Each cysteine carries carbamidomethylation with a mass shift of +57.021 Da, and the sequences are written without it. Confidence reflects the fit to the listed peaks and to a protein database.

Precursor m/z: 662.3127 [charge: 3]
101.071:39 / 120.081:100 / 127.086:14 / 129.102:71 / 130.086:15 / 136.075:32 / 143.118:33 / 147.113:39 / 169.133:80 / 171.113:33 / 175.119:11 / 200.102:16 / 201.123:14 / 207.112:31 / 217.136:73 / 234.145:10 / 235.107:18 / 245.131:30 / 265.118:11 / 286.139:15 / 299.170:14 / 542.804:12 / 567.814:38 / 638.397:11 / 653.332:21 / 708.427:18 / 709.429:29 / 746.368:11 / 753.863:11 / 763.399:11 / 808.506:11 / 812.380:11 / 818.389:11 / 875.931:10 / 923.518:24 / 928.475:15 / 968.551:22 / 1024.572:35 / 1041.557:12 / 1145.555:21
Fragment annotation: 120.081 [imm(F)] | 129.102 [y1-H2O] | 130.086 [y1-NH3] | 147.113 [y1] | 207.112 [a2] | 234.145 [y2] | 235.107 [b2] | 286.139 [internal GDI] | 746.368 [y7-NH3] | 763.399 [y7] | 875.931 [y18^2] | 1145.555 [y12]
Top hit: FSGTFGN(deam)KPGGGNPFGDISK, tentative; SFSCNSEKDDLKDVAAAK, doubtful
Precursor neutral mass: 1983.916 Da

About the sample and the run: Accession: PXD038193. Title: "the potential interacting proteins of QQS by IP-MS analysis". Derived from Arabidopsis thaliana. Sample details: material: anthers; time: flower stage 12-15; genotype: QQS overexpression (35S:QQS-Flag); extract: anti-FLAG immunoprecipitation. enzyme=trypsin. The instrument in this experiment was LTQ; ions were fragmented by HCD.